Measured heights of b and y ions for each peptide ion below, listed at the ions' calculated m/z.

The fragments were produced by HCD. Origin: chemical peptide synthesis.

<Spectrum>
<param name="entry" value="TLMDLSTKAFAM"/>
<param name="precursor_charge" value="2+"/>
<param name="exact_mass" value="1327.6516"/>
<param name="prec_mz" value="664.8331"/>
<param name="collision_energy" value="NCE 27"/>
<mz>150.058 215.139 221.095 346.180 461.206 557.767 567.296 668.344 755.376 868.460 961.502 983.487 1108.571 1114.527 1179.608</mz>
<intensity>36 100 32 9 16 19 10 14 43 24 17 51 32 75 16</intensity>
<annotation>"y1+" "b2+" "y2+" "b3+" "b4+" "y10++" "y5+" "y6+" "y7+" "y8+" "b9+" "y9+" "b10+" "y10+" "b11+"</annotation>
</Spectrum>

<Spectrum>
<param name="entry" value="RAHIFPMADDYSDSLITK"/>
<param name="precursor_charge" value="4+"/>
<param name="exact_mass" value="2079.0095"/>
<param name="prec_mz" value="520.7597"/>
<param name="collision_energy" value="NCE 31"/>
<mz>147.113 228.146 239.648 248.160 313.182 361.245 361.708 365.204 382.213 427.229 462.747 463.745 474.329 478.288 520.261 561.361 577.774 578.772 625.357 645.309 676.388 722.410 763.420 853.450 924.487 926.483 1154.541 1156.537</mz>
<intensity>14 2 6 28 20 17 32 23 1 21 13 4 9 36 13 24 49 14 100 3 32 1 59 8 1 4 7 3</intensity>
<annotation>"y1+" "b2+" "b4++" "y2+" "b5++" "y3+" "b6++" "b3+" "y7++" "b7++" "b8++" "y8++" "y4+" "b4+" "b9++" "y5+" "b10++" "y10++" "b5+" "b17+++" "y6+" "b6+" "y7+" "b7+" "b8+" "y8+" "b10+" "y10+"</annotation>
</Spectrum>

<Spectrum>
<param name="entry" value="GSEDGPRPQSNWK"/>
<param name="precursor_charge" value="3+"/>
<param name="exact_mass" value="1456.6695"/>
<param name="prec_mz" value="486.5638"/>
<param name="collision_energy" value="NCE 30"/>
<mz>145.061 147.113 333.192 380.193 447.235 458.243 506.770 534.267 535.281 592.794 657.315 662.326 759.378</mz>
<intensity>16 13 8 3 2 2 22 6 100 76 58 2 9</intensity>
<annotation>"b2+" "y1+" "y2+" "y6++" "y3+" "y7++" "y8++" "y4+" "y9++" "y10++" "y11++" "y5+" "y6+"</annotation>
</Spectrum>

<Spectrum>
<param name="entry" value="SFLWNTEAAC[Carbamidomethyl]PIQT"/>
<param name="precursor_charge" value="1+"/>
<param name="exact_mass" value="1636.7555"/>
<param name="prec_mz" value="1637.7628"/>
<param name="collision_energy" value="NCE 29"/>
<mz>235.108 248.124 348.192 361.208 458.261 534.271 618.292 648.314 749.362 760.366 878.404 949.441 1020.479 1180.509</mz>
<intensity>6 14 17 6 77 15 100 11 11 9 19 19 36 22</intensity>
<annotation>"b2+" "y2+" "b3+" "y3+" "y4+" "b4+" "y5+" "b5+" "b6+" "y7+" "b7+" "b8+" "b9+" "b10+"</annotation>
</Spectrum>

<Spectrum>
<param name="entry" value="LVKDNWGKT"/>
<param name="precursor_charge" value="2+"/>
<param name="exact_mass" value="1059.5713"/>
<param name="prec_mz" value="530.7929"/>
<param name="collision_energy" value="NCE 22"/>
<mz>120.066 213.160 248.160 305.182 341.255 407.216 424.717 456.282 471.264 474.251 491.261 605.304 720.331 756.404 813.425 848.426 941.520 947.495</mz>
<intensity>17 47 7 10 4 3 94 11 68 28 3 11 26 15 23 100 9 7</intensity>
<annotation>"y1+" "b2+" "y2+" "y3+" "b3+" "b7++" "y7++" "b4+" "b8++" "y8++" "y4+" "y5+" "y6+" "b6+" "b7+" "y7+" "b8+" "y8+"</annotation>
</Spectrum>

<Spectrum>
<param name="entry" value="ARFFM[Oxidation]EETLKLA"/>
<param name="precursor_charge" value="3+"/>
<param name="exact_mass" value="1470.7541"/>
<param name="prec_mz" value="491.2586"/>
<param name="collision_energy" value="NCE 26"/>
<mz>203.139 228.146 261.645 273.186 331.234 335.163 375.214 399.684 444.318 514.729 522.282 545.366 669.318 674.408 691.860 798.360 803.451 927.403 1028.451 1141.535</mz>
<intensity>16 8 2 6 34 32 12 22 20 4 100 64 51 20 11 46 26 12 6 16</intensity>
<annotation>"y2+" "b2+" "b4++" "y5++" "y3+" "b5++" "b3+" "b6++" "y4+" "b8++" "b4+" "y5+" "b5+" "y6+" "b11++" "b6+" "y7+" "b7+" "b8+" "b9+"</annotation>
</Spectrum>

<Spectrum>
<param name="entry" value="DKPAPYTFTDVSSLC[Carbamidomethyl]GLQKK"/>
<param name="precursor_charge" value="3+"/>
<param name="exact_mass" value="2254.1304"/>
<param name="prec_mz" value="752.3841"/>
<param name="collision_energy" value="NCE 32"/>
<mz>147.113 244.129 275.208 341.182 367.205 403.266 412.219 423.747 467.263 510.779 516.350 560.313 568.767 573.372 617.827 618.301 668.350 672.335 705.333 733.403 741.885 773.383 792.409 846.487 873.940 920.451 922.467 933.519 957.985 1006.512 1020.551 1119.619 1136.526 1234.646 1322.626 1335.694 1409.658 1482.762 1583.810 1746.873 1843.926</mz>
<intensity>10 25 10 3 9 8 10 4 4 12 3 7 4 20 2 4 4 6 1 34 6 8 20 15 12 5 100 23 17 61 45 12 18 15 1 16 1 11 6 1 1</intensity>
<annotation>"y1+" "b2+" "y2+" "b3+" "y6++" "y3+" "b4+" "y7++" "y8++" "y9++" "y4+" "y10++" "b10++" "y5+" "y11++" "b11++" "y12++" "b6+" "b13++" "y6+" "y13++" "b7+" "y14++" "y7+" "y15++" "b8+" "y16++" "y8+" "y17++" "y18++" "y9+" "y10+" "b10+" "y11+" "b12+" "y12+" "b13+" "y13+" "y14+" "y15+" "y16+"</annotation>
</Spectrum>

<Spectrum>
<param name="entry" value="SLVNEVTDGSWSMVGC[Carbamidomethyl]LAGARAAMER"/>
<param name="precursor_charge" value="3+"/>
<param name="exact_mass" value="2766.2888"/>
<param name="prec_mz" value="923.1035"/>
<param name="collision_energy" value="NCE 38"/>
<mz>175.119 201.123 300.192 304.162 414.235 506.239 523.282 543.277 577.276 631.808 681.342 746.863 790.379 883.418 915.442 926.934 955.445 1012.959 1063.482 1113.017 1188.553 1205.588 1262.609 1562.716</mz>
<intensity>100 77 6 6 5 9 6 7 14 9 11 11 18 15 15 9 71 14 25 12 8 5 5 10</intensity>
<annotation>"y1+" "b2+" "b3+" "y2+" "b4+" "y4+" "y10++" "b5+" "y5+" "y12++" "y13++" "y14++" "y15++" "y16++" "b9+" "y17++" "y18++" "y19++" "y20++" "y21++" "b11+" "y11+" "y12+" "b15+"</annotation>
</Spectrum>